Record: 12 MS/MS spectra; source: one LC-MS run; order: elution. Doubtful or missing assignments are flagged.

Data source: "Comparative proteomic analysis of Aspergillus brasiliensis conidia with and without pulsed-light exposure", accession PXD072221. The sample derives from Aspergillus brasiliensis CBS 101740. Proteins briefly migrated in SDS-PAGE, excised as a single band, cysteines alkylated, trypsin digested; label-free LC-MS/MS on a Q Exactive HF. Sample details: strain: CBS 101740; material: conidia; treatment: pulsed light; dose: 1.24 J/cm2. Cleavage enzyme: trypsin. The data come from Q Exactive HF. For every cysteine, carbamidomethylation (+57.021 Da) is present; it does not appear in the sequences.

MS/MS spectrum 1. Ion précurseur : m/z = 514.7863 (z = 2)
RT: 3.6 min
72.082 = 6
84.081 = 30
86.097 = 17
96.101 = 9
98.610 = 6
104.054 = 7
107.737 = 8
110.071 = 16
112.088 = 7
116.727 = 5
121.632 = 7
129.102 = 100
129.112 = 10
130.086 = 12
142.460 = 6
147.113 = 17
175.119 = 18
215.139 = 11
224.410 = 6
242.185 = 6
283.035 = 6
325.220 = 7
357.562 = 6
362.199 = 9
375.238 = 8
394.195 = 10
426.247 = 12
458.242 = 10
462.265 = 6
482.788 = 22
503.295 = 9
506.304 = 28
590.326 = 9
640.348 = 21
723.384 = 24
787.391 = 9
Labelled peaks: 175.119 y1 +R, 375.238 y3 +LS, 503.295 y4 +Q, 640.348 y5 +H, 787.391 y6 +M(+15.99), 394.195 y6++, 458.242 y7++ +K, 242.185 b2 +LK, 723.384 y6-CH4SO, 362.199 y6-CH4SO++, 426.247 y7-CH4SO++, 325.220 b3-CH4SO, 482.788 prec-CH4SO++, 84.081 imm. K-NH3, 86.097 imm. L/I, 104.054 imm. M, 110.071 imm. H, 112.088 imm. R-NH3, 129.112 imm. R
Peptide: LKM(+15.99)HQLSR
Assignment confidence: 95%
Also possible: none in contention
Molecular formula: C43H77N15O12S
Precursor mass error: -1.6 ppm
Cleavages seen: 6 of 7

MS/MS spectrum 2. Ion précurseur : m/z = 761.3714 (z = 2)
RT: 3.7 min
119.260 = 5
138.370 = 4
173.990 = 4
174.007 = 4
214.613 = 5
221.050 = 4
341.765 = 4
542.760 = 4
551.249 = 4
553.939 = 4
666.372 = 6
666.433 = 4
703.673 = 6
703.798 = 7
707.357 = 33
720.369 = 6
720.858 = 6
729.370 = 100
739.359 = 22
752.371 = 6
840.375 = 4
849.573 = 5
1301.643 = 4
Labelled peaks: nothing assigned
Peptide: none found

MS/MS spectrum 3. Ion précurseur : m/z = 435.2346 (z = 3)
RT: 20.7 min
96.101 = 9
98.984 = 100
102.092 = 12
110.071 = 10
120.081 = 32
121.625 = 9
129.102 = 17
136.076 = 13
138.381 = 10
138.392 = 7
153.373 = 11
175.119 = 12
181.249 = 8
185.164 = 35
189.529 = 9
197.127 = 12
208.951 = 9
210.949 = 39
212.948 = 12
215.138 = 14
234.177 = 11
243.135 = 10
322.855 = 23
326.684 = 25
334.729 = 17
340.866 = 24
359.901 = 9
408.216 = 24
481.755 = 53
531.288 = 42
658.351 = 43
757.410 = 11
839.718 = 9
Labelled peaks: 175.119 y1 +R, 326.684 y5++, 408.216 y6++ +Y, 481.755 y7++ +F, 531.288 y8++ +V, 243.135 b2 +EL, 215.138 a2, 110.071 imm. H, 120.081 imm. F, 136.076 imm. Y
Peptide: ELVFYHRPSR
Assignment confidence: 99%
Also possible: none in contention
Molecular formula: C60H90N18O15
Precursor mass error: -1.0 ppm
Cleavages seen: 5 of 9

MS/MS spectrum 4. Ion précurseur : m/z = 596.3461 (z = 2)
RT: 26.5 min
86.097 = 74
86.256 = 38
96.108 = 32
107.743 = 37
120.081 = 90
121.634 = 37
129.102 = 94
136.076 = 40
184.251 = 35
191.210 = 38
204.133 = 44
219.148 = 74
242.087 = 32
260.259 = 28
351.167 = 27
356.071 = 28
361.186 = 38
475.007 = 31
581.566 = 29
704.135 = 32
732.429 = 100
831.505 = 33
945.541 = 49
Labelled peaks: 732.429 y7, 831.505 y8 +V, 945.541 y9 +N, 361.186 b3 +FVN, 219.148 a2, 86.097 imm. L/I, 120.081 imm. F
Peptide: FVNVTLTGGKR
Assignment confidence: 65%
Also possible: none in contention

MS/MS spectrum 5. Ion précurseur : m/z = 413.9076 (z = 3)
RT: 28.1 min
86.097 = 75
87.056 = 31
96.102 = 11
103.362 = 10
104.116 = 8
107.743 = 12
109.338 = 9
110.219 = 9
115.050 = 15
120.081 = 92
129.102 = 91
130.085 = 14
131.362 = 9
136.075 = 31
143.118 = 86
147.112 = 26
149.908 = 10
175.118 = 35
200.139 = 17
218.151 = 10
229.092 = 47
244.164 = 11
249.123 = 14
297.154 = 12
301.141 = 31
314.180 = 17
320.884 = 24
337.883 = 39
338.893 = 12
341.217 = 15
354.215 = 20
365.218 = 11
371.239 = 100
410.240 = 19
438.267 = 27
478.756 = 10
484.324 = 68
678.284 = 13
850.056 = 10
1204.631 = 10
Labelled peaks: nothing assigned
Peptide: unknown

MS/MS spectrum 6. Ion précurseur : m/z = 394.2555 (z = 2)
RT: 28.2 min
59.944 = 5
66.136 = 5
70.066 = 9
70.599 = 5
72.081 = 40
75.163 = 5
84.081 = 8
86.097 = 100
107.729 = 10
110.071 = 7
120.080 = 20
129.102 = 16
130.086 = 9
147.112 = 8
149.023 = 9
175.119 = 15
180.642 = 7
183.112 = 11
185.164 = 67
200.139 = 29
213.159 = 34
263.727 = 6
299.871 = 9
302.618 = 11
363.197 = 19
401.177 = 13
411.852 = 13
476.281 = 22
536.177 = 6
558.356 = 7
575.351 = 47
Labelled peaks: 175.119 y1 +R, 363.197 y3 +TS, 476.281 y4 +L, 575.351 y5 +V, 213.159 b2 +LV, 185.164 a2, 72.081 imm. V, 86.097 imm. L/I
Peptide: LVVLTSR
Assignment confidence: 65%
Also possible: none in contention

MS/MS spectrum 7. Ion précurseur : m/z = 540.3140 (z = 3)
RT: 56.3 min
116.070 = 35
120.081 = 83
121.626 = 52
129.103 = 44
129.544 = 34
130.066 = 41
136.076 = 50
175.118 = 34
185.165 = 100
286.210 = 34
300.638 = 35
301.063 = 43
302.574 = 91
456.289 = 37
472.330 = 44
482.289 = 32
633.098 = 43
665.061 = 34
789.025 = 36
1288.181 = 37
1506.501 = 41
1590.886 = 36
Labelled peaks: nothing assigned
Peptide: not identified

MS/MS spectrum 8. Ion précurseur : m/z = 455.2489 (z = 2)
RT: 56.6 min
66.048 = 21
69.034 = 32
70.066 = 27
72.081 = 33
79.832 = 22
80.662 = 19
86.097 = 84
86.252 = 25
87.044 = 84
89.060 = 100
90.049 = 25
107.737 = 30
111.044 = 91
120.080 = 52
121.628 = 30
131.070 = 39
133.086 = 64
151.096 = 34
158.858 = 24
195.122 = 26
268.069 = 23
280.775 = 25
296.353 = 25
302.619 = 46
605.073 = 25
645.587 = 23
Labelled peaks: nothing assigned
Peptide: unknown

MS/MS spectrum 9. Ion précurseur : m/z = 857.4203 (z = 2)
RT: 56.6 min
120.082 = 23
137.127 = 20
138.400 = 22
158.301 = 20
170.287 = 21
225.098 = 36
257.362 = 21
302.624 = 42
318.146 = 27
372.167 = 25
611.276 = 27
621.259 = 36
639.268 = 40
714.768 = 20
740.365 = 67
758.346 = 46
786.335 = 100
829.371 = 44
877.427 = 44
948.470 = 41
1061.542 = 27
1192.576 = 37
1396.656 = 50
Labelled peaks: nothing assigned
Peptide: no reliable match

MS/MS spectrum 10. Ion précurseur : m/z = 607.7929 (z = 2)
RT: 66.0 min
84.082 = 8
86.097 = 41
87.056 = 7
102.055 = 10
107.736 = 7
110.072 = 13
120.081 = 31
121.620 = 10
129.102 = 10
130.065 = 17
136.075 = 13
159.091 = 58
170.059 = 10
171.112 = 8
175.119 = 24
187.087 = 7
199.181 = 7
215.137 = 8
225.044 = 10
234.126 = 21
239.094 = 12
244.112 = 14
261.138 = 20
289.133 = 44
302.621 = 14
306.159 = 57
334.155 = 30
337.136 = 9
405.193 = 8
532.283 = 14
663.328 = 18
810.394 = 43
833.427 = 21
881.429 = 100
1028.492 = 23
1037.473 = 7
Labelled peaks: nothing assigned
Peptide: unidentified

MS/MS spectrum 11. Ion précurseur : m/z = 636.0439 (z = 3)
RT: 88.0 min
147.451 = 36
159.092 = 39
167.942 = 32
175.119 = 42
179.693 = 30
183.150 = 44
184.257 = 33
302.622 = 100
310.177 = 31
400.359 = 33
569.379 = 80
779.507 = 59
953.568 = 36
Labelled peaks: 175.119 y1 +R, 569.379 y5, 779.507 y7 +PI, 953.568 y9 +SS, 159.092 imm. W
Peptide: LAWLENILSSPIIAPIR
Assignment confidence: 90%
Also possible: none in contention
Molecular formula: C90H148N22O23
Precursor mass error: +0.6 ppm
Cleavages seen: 4 of 16

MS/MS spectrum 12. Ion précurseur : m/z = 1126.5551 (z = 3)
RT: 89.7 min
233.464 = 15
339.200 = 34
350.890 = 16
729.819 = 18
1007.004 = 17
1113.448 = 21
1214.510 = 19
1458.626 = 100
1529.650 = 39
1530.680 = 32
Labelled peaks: 1113.448 y9, 1214.510 y10 +T, 1458.626 y12 +PF, 729.819 y12++, 1529.650 y13 +A, 339.200 PLQ internal
Peptide: YSIVVAATASEAAPLQYLAPFTGCAMGEWFR
Assignment confidence: 60%
Also possible: none in contention